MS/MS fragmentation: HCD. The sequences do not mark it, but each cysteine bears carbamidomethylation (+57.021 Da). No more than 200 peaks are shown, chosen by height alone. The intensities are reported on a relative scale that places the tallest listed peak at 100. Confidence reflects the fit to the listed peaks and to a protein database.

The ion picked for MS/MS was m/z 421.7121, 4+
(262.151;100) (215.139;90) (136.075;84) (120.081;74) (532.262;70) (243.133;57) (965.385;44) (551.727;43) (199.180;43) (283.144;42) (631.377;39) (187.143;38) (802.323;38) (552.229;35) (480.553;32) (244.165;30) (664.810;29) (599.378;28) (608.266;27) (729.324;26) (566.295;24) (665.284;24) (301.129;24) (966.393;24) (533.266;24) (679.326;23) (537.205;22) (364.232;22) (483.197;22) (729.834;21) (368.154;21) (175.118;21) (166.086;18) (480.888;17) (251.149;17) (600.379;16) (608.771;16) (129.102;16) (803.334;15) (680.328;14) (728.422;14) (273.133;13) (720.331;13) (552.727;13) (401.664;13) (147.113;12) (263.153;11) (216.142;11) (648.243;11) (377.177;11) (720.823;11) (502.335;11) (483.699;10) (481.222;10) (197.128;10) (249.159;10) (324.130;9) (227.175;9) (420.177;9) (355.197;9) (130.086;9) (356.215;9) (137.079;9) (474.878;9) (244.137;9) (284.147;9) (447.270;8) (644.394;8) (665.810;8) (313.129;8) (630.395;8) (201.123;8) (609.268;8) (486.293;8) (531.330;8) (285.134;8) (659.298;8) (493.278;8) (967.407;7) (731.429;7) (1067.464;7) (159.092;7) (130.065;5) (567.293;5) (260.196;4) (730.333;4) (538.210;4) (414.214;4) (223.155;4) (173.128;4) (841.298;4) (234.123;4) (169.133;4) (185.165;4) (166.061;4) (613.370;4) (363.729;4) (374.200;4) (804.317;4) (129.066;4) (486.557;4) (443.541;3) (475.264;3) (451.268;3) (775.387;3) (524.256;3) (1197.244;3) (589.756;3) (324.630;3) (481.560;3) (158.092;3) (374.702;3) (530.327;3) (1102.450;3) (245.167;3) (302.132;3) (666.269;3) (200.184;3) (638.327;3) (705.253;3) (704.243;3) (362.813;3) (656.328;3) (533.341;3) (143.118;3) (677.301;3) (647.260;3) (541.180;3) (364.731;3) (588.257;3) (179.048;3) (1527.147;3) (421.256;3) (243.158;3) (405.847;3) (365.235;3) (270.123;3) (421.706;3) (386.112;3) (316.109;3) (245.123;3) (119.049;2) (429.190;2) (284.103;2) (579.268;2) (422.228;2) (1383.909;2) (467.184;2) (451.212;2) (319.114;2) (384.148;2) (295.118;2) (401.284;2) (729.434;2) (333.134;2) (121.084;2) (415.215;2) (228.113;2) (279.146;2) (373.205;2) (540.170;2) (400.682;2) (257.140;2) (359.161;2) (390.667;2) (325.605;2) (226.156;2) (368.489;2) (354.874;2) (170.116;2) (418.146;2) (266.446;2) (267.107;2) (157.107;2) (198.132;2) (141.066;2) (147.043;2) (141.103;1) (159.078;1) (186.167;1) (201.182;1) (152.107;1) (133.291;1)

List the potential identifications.
IIELLHYHQCDSR 99%

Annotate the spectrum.
imm. Y 136.075 | imm. Y isotope 137.079 | y_1-H2O+ 157.107 | y_1-NH3+ 158.092 | y_1+ 175.118 | a_2+ 199.180 | a_2+ isotope 200.184 | b_2+ 227.175 | y_2-NH3+ 245.123 | y_2+ 262.151 | y_2+ isotope 263.153 | y_5-H2O++ 324.130 | y_5-H2O++ isotope 324.630 | y_5++ 333.134 | b_3+ 356.215 | y_3-H2O+ 359.161 | int LLH 364.232 | int LLH isotope 365.235 | y_8+++ 368.154 | y_8+++ isotope 368.489 | y_3+ 377.177 | y_6++ 401.664 | y_9+++ 405.847 | int LHY 414.214 | int LHY isotope 415.215 | int YHQ 429.190 | y_10+++ 443.541 | y_7++ 483.197 | y_7++ isotope 483.699 | y_11+++ 486.557 | int ELLH 493.278 | y_12+++ 524.256 | y_4+ 537.205 | y_4+ isotope 538.210 | int HQCD 541.180 | y_8++ 551.727 | y_8++ isotope 552.229 | y_8++ 2nd isotope 552.727 | y_9++ 608.266 | y_9++ isotope 608.771 | y_9++ 2nd isotope 609.268 | y_5-H2O+ 647.260 | y_5-NH3+ 648.243 | y_10++ 664.810 | y_11-H2O++ 720.331 | y_11-NH3++ 720.823 | y_11++ 729.324 | y_6+ 802.323 | y_6+ isotope 803.334 | y_7+ 965.385 | y_7+ isotope 966.393 | y_8+ 1102.450

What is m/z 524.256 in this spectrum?
The ion y_12+++ accounts for m/z 524.256: the last 12 residues (IELLHYHQCDSR), charge 3+.

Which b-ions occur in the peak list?
b2 and b3.